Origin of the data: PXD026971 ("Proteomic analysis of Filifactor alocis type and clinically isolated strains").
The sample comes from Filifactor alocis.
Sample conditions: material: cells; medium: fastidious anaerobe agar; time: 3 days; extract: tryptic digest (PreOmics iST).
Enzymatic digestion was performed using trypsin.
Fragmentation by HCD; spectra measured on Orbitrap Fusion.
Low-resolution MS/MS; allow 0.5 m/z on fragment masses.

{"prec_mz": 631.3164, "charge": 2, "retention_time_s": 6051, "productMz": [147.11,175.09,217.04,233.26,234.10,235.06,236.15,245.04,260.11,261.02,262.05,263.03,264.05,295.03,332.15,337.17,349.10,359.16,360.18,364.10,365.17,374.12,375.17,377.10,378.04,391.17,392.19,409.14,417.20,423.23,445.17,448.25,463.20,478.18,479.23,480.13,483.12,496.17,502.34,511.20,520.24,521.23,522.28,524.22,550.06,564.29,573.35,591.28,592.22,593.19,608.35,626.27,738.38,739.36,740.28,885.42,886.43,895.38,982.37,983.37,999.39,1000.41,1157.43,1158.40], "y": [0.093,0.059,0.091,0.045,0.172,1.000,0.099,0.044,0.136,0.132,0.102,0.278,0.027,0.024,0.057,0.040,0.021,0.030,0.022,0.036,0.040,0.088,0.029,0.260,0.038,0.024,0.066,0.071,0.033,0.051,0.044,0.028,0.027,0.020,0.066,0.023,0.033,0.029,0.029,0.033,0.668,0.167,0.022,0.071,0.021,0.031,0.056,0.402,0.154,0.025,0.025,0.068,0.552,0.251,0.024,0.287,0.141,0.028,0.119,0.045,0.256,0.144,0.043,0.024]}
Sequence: DFNFFAPYLK (prob. 99%)
Theoretical neutral mass: 1260.6179 Da
Mass error: +0.3 ppm
Cleavages seen: 8 of 9
Protein match: Fimbrial assembly protein PilN (HMPREF0389_00415, D6GS59)
Residues: 3-12
Organism: Filifactor alocis
Measured neutral mass: 1260.618 Da
Peak annotations:
- y(1), 147.11
- y(2), 260.11
- y(3), 423.23
- y(4), 520.24
- y(5), 591.28
- y(6), 738.38
- y(7), 885.42
- y(8), 999.39
- b(2), 263.03
- b(3), 377.10
- b(4), 524.22
- y(4)-H2O, 502.34
- y(8)-NH3, 982.37
- b(2)-H2O, 245.04
- b(3)-H2O, 359.16
- a(2), 235.06
- a(3), 349.10
- a(4), 496.17
- b(3) 13C, 378.04
- y(4) 13C, 521.23
- y(5) 13C, 592.22
- y(6) 13C, 739.36
- y(7) 13C, 886.43
- y(8)-NH3 13C, 983.37
- y(8) 13C, 1000.41